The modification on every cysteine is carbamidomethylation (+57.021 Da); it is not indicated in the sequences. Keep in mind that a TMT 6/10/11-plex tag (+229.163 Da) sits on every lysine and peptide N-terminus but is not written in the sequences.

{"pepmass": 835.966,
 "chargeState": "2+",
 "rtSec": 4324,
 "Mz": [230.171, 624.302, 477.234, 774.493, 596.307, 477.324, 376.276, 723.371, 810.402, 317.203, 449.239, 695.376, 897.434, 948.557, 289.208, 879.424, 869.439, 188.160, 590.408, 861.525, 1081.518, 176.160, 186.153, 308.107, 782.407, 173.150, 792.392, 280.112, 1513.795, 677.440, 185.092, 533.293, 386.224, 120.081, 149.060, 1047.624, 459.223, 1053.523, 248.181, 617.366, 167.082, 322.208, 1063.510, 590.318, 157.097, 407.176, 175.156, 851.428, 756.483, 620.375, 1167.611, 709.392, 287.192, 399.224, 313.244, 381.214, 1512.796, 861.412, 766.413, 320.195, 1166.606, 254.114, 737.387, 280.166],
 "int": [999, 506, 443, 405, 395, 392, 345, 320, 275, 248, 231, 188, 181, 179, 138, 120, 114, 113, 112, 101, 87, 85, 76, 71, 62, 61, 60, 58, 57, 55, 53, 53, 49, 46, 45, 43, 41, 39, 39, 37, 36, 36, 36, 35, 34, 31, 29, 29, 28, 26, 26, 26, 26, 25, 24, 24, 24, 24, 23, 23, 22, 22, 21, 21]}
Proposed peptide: SCFVSSPSITK
Match confidence: almost certain
Molecular formula: C68[13C]8H125N15[15N]2O22S | Theoretical neutral mass: 1669.9115 Da | Intensity explained: 86% | Protein match: Contactin-1 (Cntn1, P12960) | Residues whose order the peaks leave open: none
Annotated peaks: 230.171 -> whole tag | 624.302 -> b3+ | 477.234 -> b2+ | 774.493 -> y5+ | 596.307 -> a3+ | 477.324 -> y2+ | 376.276 -> y1+ | 723.371 -> b4+ | 810.402 -> b5+ | 317.203 -> b1+ | 449.239 -> a2+ | 695.376 -> a4+ | 897.434 -> b6+ | 948.557 -> y7+ | 289.208 -> a1+ | 879.424 -> b6-H2O+ | 869.439 -> a6+ | 590.408 -> y3+ | 861.525 -> y6+ | 1081.518 -> b8+ | 308.107 -> internal CF | 782.407 -> a5+ | 792.392 -> b5-H2O+ | 280.112 -> internal CF-CO | 677.440 -> y4+ | 185.092 -> internal SP | 120.081 -> imm. F | 1047.624 -> y8+ | 459.223 -> b2-H2O+ | 1053.523 -> a8+ | 167.082 -> internal SP-H2O | 1063.510 -> b8-H2O+ | 157.097 -> internal SP-CO | 407.176 -> internal CFV | 756.483 -> y5-H2O+ | 399.224 -> internal PSIT

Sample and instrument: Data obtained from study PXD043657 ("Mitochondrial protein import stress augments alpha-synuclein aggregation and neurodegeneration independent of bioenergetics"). The sample was taken from Mus musculus. The sample: material: spinal cord, Triton X-100 insoluble fraction; extract: 0.5% Triton X-100 insoluble fraction. Digest: trypsin. The mass spectrometer was Orbitrap Fusion Lumos.